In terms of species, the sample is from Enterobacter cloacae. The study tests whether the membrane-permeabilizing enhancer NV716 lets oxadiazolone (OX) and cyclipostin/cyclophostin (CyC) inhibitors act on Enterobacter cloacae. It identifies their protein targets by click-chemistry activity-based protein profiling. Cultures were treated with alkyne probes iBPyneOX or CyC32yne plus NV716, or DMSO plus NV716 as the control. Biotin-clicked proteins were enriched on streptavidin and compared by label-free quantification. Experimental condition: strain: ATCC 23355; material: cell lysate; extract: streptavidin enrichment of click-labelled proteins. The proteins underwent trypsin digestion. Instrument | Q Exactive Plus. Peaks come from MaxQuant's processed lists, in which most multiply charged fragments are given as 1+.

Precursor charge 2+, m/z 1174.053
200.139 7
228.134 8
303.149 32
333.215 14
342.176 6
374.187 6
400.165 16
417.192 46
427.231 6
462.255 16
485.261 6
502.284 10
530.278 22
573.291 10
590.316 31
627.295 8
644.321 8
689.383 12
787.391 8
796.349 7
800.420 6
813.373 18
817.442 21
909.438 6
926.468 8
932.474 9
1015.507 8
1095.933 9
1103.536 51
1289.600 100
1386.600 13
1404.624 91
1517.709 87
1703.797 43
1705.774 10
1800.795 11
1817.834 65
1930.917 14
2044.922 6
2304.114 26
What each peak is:
mz,ion
1289.600,y12
1404.624,y13
1517.709,y14
1817.834,y16
1103.536,y10
417.192,b3
1703.797,y15
303.149,b2
590.316,y5
530.278,b4
817.442,y7
813.373,b6-NH3
400.165,b3-NH3
462.255,y4
333.215,y3
1930.917,y17
1386.600,y13-H2O
689.383,y6
1800.795,y16-NH3
573.291,y5-NH3
502.284,a4
932.474,y8
627.295,b5-NH3
228.134,internal NI
644.321,b5
926.468,b7-NH3
200.139,internal NI-CO
342.176,internal NIN
800.420,y7-NH3
Match: MK(carb)NINWLDGEGNDQVQESVK (confidence 90%)
Mods: carbamylation on K2 | Calculated mass: 2346.0910 Da | Share of listed intensity explained: 89% | Bond coverage: 14 of 19 | Stretches of unproven order: M1-K2, G9-E10, G11-N12, S18-K20